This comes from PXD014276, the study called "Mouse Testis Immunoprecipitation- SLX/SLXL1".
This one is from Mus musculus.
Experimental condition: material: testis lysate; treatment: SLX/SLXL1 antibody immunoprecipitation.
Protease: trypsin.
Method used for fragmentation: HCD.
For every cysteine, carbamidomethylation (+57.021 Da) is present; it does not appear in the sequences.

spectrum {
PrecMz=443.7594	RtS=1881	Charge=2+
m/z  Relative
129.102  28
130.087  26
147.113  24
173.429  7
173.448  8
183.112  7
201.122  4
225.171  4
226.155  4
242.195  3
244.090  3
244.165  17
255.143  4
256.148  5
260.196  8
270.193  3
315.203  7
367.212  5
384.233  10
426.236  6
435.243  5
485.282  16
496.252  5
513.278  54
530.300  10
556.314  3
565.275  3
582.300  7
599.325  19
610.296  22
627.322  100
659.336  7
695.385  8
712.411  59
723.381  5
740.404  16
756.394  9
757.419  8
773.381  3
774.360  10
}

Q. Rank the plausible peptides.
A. RLNENLK, probability 0.98

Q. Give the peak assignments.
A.
147.113 → y1
260.196 → y2
270.193 → b2
384.233 → b3
513.278 → b4
627.322 → b5
740.404 → b6
129.102 → y1-H2O
130.087 → y1-NH3
367.212 → b3-NH3
496.252 → b4-NH3
610.296 → b5-NH3
723.381 → b6-NH3
242.195 → a2
485.282 → a4
599.325 → a5
712.411 → a6
435.243 → parent-NH3^2

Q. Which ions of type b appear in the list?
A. b2, b3, b4, b5 and b6.

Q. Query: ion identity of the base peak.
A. It is b5 at m/z 627.322: the first 5 residues (RLNEN), charge 1+.

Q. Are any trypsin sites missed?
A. Missed cleavages: 1; C-terminal to R1.

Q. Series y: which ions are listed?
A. y1 and y2.